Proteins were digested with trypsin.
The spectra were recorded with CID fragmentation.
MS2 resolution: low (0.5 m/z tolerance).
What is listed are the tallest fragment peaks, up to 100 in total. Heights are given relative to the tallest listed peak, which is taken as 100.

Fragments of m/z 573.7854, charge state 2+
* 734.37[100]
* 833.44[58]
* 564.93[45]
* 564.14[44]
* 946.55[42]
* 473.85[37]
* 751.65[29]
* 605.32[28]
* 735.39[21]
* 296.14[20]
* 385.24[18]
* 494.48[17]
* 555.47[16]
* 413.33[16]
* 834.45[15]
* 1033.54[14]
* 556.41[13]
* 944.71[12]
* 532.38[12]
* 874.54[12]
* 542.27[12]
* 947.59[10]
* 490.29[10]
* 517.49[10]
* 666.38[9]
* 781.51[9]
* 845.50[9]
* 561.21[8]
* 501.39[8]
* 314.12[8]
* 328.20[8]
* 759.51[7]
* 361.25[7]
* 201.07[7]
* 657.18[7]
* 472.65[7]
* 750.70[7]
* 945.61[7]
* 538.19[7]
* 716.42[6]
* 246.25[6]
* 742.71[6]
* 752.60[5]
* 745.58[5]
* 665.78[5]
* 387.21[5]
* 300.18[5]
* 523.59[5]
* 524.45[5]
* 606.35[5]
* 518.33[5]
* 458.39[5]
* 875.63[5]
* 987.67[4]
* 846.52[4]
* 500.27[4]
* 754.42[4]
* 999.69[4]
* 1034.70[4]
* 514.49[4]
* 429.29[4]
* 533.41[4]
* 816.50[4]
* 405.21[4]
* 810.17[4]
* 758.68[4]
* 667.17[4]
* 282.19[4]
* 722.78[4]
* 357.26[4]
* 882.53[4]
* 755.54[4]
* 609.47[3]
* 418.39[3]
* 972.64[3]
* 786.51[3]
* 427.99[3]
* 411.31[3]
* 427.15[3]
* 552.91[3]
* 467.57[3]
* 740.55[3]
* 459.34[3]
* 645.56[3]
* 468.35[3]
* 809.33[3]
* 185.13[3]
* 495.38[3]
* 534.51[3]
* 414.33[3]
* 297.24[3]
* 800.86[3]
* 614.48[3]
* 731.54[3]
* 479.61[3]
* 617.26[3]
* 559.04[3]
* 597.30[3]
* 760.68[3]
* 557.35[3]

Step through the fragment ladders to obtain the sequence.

Charge 2+ and m/z 573.7854 put the neutral mass of the precursor at 1145.556 Da.

The y series goes from the C-terminus, and its starting value is water plus a proton (19.018):
y(n) 361.25: +342.23 = a gap that may be R + W (this step gives no order)
y(n) 490.29: +129.04 = E
y(n) 605.32: +115.03 = D
y(n) 734.37: +129.05 = E
y(n) 833.44: +99.07 = V
y(n) 946.55: +113.11 = L/I
y(n) 1033.54: +86.99 = S
What remains between the final y ion and the whole peptide (MH+)? 113.02 = L/I

Take a proton (1.007) as the start and read the b series from the N-terminus:
b(n) 314.12: +313.11 = unidentified residues
b(n) 413.33: +99.21 = V
b(n) 542.27: +128.94 = E
b(n) 786.51: +244.24 = a gap that may be D + E, or F + P, or L/I + M, or M(+15.99) + P (this step gives no order)
b(n) 972.64: +186.13 = a gap that may be W, or A + D, or E + G, or S + V (this step gives no order)
Remainder from the last b ion to MH+ minus water: 155.91 = R

That gives LSLVEDE[186.13]R; these steps do not settle the rest. Any L could be I.

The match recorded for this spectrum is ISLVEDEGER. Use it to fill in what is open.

186.13: GE, 186.064 by calculation
Whole peptide: calculated 1145.556 Da, measured 1145.556.

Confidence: almost certain, 99%
Peak annotations: b3-H2O (296.14) | b3 (314.12) | y3 (361.25) | a4 (385.24) | b4 (413.33) | b4 iso1 (414.33) | y8 2+ (473.85) | y4 (490.29) | y9 2+ (517.49) | b5 (542.27) | parent-H2O 2+ (564.93) | y5 (605.32) | y5 iso1 (606.35) | y6-H2O (716.42) | y6 (734.37) | y6 iso1 (735.39) | b7 (786.51) | y7 (833.44) | y7 iso1 (834.45) | y8 (946.55) | y8 iso1 (947.59) | b9 (972.64) | y9 (1033.54) | y9 iso1 (1034.70)